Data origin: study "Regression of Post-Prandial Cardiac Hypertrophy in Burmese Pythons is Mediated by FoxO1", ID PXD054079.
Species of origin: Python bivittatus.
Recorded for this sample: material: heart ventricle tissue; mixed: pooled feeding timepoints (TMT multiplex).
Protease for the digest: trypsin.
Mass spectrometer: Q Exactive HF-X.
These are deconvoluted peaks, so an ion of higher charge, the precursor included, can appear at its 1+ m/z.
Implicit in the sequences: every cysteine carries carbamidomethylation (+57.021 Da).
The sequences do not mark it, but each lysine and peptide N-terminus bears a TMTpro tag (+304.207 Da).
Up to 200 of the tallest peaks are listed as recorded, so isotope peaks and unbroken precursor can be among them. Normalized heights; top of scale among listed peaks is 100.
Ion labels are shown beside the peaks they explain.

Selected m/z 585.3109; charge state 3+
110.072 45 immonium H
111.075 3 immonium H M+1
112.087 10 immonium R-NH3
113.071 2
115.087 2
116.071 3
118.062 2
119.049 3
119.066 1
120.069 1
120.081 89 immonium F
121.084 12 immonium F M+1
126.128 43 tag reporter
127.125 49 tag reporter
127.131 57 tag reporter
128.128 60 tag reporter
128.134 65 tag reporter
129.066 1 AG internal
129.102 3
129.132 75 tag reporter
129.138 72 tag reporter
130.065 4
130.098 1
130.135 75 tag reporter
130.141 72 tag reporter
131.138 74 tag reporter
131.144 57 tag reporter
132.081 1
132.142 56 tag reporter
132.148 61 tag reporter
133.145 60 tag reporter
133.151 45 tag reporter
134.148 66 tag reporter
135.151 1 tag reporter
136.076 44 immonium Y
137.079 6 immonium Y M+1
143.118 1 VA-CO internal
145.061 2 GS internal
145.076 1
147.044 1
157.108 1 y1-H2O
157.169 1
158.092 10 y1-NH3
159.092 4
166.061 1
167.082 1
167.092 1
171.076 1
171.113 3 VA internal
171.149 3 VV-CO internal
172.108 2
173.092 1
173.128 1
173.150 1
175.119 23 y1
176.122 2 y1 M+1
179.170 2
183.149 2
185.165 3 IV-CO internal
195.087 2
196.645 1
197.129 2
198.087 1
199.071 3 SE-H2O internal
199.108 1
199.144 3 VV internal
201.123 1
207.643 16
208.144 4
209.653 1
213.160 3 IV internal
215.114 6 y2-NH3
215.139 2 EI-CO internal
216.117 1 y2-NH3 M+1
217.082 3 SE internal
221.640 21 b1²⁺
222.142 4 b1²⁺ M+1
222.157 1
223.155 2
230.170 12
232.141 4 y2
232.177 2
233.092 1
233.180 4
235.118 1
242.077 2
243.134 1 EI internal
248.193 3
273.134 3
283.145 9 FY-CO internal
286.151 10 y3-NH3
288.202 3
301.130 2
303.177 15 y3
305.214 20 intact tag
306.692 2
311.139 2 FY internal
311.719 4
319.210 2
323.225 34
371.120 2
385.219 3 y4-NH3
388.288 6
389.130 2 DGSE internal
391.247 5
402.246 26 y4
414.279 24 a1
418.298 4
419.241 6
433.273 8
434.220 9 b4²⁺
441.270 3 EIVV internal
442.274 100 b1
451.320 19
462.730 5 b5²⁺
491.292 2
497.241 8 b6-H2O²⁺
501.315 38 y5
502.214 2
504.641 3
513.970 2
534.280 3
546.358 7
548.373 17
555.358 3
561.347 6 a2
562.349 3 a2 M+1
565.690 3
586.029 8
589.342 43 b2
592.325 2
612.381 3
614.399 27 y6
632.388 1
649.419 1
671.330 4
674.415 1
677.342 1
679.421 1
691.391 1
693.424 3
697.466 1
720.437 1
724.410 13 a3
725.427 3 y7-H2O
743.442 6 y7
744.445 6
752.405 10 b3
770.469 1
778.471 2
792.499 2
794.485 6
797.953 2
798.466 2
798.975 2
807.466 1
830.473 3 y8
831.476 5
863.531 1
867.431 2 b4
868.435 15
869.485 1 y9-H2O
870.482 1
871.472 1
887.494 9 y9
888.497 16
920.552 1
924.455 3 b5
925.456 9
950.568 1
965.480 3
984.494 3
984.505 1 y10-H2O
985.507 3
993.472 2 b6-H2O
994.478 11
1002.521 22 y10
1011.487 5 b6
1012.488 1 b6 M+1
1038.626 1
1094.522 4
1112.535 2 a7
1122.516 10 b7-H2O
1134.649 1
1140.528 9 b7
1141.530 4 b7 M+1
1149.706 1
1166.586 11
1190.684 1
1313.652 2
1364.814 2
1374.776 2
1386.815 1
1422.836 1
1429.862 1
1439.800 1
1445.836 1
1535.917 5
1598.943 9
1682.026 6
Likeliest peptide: HFYDGSEIVVAGR - confident
Monoisotopic mass: 1752.9120 Da
Error: -0.6 ppm
Intensity explained: 81%
Source protein: Inter-alpha-trypsin inhibitor heavy chain H3 (LOC103062259, A0A9F2RDP0)
Location: 493-505
Species: Python bivittatus
Precursor neutral mass: 1752.911 Da